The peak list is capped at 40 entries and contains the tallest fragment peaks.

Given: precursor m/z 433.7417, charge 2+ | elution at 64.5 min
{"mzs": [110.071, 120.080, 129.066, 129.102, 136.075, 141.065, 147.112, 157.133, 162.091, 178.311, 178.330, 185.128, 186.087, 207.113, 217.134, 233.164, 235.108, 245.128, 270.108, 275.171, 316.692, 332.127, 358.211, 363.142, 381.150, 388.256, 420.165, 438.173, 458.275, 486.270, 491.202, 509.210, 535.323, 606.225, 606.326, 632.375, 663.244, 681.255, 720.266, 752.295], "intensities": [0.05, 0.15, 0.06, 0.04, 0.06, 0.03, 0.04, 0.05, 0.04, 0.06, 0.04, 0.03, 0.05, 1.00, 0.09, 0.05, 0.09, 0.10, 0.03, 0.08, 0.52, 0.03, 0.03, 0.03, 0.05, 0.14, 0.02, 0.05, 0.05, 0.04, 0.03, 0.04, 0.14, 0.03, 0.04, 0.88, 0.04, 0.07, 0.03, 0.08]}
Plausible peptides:
  SFPFLGAK	almost certain
Modified residues: none | Chemical formula: C43H63N9O10 | Mass error: -1.1 ppm | Intensity explained: 76% | Bond coverage: 5 of 7 | Observed mass: 865.469 Da | Cleavage: one end was not made by the enzyme | Residues the ladder does not order: S1-F2, G6-A7
Ion assignments:
147.112 y1
275.171 y3
388.256 y4
535.323 y5
632.375 y6
316.692 y6^2
235.108 b2
129.102 y1-H2O
207.113 a2
129.066 GA internal
217.134 FP-CO internal
245.128 FP internal
358.211 PFL internal
486.270 PFLGA internal
120.080 immonium F

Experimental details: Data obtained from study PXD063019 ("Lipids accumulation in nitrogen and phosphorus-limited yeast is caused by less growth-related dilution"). Organisms in this study: Yarrowia lipolytica and Rhodotorula toruloides. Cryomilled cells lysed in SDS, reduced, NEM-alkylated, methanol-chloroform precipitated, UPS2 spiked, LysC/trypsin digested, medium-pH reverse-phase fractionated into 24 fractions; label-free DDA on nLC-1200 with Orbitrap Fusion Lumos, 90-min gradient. The sample: strain: IFO0880; material: cells; method: label-free data-dependent acquisition, Orbitrap Fusion Lumos. The proteins had been digested by trypsin. The spectra were recorded with HCD fragmentation.